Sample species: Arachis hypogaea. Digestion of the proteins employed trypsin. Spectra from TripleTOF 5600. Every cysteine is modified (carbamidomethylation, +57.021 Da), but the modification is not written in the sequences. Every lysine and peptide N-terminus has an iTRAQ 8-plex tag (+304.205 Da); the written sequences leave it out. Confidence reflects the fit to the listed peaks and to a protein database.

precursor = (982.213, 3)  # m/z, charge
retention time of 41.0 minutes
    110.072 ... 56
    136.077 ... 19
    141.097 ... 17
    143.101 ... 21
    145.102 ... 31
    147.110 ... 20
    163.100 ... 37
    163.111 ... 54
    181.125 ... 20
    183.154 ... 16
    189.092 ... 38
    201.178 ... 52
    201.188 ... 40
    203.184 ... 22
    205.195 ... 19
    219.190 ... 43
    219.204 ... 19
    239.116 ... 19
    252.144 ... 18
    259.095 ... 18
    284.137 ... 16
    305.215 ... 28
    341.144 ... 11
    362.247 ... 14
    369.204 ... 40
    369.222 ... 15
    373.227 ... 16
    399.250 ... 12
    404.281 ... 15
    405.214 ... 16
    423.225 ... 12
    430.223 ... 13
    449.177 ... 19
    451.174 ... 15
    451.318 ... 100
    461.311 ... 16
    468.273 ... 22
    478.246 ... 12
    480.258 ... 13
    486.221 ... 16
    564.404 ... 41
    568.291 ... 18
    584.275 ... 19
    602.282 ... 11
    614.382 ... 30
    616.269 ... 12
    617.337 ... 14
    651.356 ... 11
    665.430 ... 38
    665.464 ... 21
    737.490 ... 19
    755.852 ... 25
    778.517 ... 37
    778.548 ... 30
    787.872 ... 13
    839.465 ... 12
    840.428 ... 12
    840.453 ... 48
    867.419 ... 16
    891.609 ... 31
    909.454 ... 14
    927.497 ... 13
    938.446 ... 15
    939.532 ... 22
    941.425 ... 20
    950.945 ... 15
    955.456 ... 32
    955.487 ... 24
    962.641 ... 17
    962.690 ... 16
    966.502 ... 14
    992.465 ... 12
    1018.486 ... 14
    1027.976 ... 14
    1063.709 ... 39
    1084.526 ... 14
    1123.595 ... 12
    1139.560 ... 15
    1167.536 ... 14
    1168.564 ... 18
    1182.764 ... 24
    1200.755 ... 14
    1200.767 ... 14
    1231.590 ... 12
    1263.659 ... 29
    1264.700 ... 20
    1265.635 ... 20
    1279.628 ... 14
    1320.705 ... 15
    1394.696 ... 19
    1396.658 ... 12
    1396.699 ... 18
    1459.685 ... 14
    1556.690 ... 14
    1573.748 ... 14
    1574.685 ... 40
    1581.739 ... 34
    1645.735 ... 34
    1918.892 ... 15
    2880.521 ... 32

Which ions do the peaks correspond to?
451.32: y1, 564.40: y2, 778.55: y4, 891.61: y5, 962.64: y6, 1063.71: y7, 1200.77: y8, 461.31: b1, 840.45: b4, 955.49: b5, 478.25: b5++, 1459.69: b9, 1574.69: b10, 1645.74: b11, 941.43: b13++, 1182.76: y8-H2O, 938.45: b5-NH3, 1556.69: b10-H2O, 1581.74: b11-CH4SO, 1018.49: b15-H2O++, 110.07: immonium H, 136.08: immonium Y, 305.22: tag ion

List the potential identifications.
RYTDDM[Oxidation]ELDDAVHTAILTLK, probability 0.99